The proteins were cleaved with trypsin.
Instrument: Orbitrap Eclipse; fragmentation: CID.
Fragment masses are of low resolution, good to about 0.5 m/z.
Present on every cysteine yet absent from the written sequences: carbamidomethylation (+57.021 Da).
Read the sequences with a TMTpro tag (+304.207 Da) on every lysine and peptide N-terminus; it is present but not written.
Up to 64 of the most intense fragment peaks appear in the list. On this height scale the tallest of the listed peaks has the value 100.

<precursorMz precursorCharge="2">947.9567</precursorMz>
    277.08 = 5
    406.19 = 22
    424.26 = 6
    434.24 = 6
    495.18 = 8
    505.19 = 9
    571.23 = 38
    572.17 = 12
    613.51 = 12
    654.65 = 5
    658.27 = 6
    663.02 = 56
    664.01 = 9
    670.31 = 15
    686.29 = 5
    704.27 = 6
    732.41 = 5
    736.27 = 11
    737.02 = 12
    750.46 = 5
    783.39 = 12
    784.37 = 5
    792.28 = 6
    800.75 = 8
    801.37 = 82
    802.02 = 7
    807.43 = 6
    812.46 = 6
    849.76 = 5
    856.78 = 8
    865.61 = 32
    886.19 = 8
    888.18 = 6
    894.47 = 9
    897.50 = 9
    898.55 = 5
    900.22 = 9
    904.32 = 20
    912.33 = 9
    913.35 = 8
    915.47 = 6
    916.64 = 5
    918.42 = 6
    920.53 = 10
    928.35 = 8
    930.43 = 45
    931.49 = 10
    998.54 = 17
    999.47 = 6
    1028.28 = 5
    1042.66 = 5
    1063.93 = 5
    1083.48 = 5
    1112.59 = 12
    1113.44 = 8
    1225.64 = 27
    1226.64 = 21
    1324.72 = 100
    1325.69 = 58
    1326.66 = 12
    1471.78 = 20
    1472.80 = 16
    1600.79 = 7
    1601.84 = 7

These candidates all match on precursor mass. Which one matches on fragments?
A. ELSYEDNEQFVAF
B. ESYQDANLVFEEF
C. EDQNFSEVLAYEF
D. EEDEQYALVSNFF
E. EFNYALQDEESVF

Choose B, ESYQDANLVFEEF. b and y ions with a match: 1 for A, 14 for B, 2 for C, 3 for D and 2 for E.

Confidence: secure, 99%
Peaks accounted for: 424.26 [y3] | 571.23 [y4] | 670.31 [y5] | 783.39 [y6] | 897.50 [y7] | 1083.48 [y9] | 434.24 [b1] | 812.46 [b4] | 998.54 [b6] | 1112.59 [b7] | 1225.64 [b8] | 1324.72 [b9] | 1471.78 [b10] | 1600.79 [b11] | 277.08 [y2-H2O] | 406.19 [y3-H2O or a1] | 572.17 [y4 iso1] | 898.55 [y7 iso1] | 999.47 [b6 iso1] | 1113.44 [b7 iso1] | 1226.64 [b8 iso1] | 1325.69 [b9 iso1] | 1472.80 [b10 iso1] | 1601.84 [b11 iso1]